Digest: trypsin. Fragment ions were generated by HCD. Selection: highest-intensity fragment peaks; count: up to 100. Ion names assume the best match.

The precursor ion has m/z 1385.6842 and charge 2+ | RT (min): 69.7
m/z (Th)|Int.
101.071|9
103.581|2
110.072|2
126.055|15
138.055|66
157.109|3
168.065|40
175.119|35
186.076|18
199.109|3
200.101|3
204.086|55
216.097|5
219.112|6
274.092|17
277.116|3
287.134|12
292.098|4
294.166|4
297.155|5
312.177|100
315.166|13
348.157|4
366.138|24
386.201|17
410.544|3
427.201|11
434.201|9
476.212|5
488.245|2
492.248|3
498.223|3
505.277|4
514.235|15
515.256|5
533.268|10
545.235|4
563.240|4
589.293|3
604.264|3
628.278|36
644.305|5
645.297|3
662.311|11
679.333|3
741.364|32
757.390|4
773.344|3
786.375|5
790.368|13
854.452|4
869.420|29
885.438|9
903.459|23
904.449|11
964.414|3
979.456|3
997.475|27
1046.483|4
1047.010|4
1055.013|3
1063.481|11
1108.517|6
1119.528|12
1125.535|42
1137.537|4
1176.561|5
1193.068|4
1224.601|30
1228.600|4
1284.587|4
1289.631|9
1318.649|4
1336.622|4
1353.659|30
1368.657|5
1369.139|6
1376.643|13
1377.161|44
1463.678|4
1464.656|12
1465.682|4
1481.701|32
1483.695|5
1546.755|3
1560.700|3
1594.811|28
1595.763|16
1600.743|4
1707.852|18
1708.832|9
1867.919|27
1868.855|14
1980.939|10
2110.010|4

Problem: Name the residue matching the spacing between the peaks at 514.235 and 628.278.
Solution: Observed difference: 114.043. Matching residue: asparagine (N). Residue mass: 114.043.

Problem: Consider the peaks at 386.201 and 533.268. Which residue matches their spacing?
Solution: Measured gap 147.067 versus residue mass 147.068: a match to phenylalanine (F).

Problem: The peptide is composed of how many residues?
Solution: Number of residues: 23.

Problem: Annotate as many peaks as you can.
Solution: 175.119 -> y(1) +R, 312.177 -> y(2) +H, 427.201 -> y(3) +D, 514.235 -> y(4) +S, 628.278 -> y(5) +N, 741.364 -> y(6) +L, 869.420 -> y(7) +Q, 997.475 -> y(8) +Q, 1125.535 -> y(9) +Q, 1224.601 -> y(10) +V, 1353.659 -> y(11) +E, 1481.701 -> y(12) +Q, 1594.811 -> y(13) +L, 1707.852 -> y(14) +L, 854.452 -> y(14)(2+), 1867.919 -> y(15) +C[+57.0215], 1055.013 -> y(17)(2+) +QL, 1193.068 -> y(19)(2+) +FE, 1228.600 -> y(20)(2+) +A, 315.166 -> b(3) +VSQ, 386.201 -> b(4) +A, 533.268 -> b(5) +F, 662.311 -> b(6) +E, 790.368 -> b(7) +Q, 903.459 -> b(8) +L, 1063.481 -> b(9) +C[+57.0215], 1176.561 -> b(10) +L, 1289.631 -> b(11) +L, 1546.755 -> b(13) +QE, 157.109 -> y(1)-H2O, 294.166 -> y(2)-H2O, 979.456 -> y(8)-H2O, 1108.517 -> y(9)-NH3, 1336.622 -> y(11)-NH3, 1463.678 -> y(12)-H2O, 1464.656 -> y(12)-NH3, 297.155 -> b(3)-H2O, 515.256 -> b(5)-H2O, 644.305 -> b(6)-H2O, 645.297 -> b(6)-NH3, 773.344 -> b(7)-NH3, 885.438 -> b(8)-H2O, 505.277 -> a(5), 1377.161 -> parent-NH3(2+), 200.101 -> int. QA, 216.097 -> int. SQ, 219.112 -> int. AF, 277.116 -> int. FE, 287.134 -> int. SQA, 348.157 -> int. AFE, 434.201 -> int. SQAF, 476.212 -> int. QAFE, 101.071 -> imm(Q), 110.072 -> imm(H)

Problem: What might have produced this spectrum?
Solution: VSQAFEQLC[+57.0215]LLQEVQQQLNSDHR
How sure: 99%

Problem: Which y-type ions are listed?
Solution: y1, y2, y3, y4, y5, y6, y7, y8, y9, y10, y11, y12, y13, y14, y15, y17, y19 and y20.

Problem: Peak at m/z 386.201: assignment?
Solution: m/z 386.201 is identified as b(4), representing the first 4 residues (VSQA), charge 1+.